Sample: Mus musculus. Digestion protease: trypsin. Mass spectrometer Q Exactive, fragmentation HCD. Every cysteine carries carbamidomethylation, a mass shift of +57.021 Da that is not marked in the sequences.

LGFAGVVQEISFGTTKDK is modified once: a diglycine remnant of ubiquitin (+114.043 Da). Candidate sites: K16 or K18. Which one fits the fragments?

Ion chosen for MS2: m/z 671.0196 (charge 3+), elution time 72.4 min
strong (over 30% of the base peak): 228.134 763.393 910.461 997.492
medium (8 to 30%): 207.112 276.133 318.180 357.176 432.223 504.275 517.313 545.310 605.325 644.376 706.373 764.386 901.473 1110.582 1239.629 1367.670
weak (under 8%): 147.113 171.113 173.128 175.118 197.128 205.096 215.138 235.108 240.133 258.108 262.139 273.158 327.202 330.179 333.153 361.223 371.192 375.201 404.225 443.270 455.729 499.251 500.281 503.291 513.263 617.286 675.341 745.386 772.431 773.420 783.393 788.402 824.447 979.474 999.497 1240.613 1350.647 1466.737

K16 carries the modification: LGFAGVVQEISFGTTK[GG]DK. Judged by y1 at 147.113 and y2 at 262.139, the fit is to K16 and not to K18.

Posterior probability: 99%
Fragment ions:
  997.49 y8
  763.39 y6
  910.46 y7
  228.13 internal VQ
  1239.63 y10
  1110.58 y9
  901.47 b9
  706.37 y5
  545.31 b6
  605.33 y4
  318.18 b3
  1367.67 y11
  207.11 internal SF-CO
  504.28 y3
  276.13 internal GFA
  357.18 internal VQE
  517.31 a6
  644.38 b7
  745.39 y6-H2O
  258.11 internal QE
  1350.65 y11-NH3
  499.25 y8++
  1466.74 y12
  327.20 internal VVQ
  205.10 internal GF
  375.20 internal FAGV
  371.19 internal QEI
  772.43 b8
  979.47 y8-H2O
  333.15 internal GFAG
  171.11 b2
  262.14 y2
  675.34 y11-H2O++
  235.11 internal SF
  147.11 y1
  455.73 y7++